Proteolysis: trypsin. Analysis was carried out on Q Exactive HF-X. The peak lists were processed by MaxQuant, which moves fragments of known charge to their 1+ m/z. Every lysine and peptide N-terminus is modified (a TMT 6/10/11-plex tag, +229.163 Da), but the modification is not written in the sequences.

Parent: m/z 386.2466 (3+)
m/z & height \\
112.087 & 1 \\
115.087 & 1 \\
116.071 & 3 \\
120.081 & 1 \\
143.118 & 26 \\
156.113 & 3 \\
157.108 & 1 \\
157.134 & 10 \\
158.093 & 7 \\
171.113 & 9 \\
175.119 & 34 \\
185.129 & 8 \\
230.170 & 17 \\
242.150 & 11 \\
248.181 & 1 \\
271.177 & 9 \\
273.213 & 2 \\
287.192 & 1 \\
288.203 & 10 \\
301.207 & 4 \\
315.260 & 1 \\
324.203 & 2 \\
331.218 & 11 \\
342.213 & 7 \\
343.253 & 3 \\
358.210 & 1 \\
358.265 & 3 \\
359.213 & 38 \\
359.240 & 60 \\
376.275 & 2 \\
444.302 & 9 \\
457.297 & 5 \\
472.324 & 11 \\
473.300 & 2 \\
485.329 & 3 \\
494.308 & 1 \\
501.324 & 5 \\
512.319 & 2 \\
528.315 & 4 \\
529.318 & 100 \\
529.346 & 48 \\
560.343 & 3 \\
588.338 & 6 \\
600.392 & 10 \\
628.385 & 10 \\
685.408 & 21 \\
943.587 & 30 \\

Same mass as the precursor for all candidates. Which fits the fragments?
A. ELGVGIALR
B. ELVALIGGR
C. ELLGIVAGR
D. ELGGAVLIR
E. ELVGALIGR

A (ELGVGIALR). Matched b and y ion counts: 9 for A, 2 for B, 2 for C, 4 for D and 4 for E.

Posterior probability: 99%
Ion assignments: 112.087 (imm(R-NH3)) | 143.118 (int. LG-CO) | 157.108 (y1-H2O) | 157.134 (int. IA-CO) | 158.093 (y1-NH3) | 171.113 (int. LG) | 175.119 (y1) | 185.129 (int. IA) | 230.170 (intact tag) | 242.150 (int. GIA) | 271.177 (y2-NH3) | 288.203 (y2) | 331.218 (a1) | 342.213 (y3-NH3) | 359.213 (b1) | 359.240 (y3) | 444.302 (a2) | 472.324 (y4) | 501.324 (a3) | 512.319 (y5-NH3) | 529.318 (b3) | 529.346 (y5) | 600.392 (a4) | 628.385 (b4) | 685.408 (b5)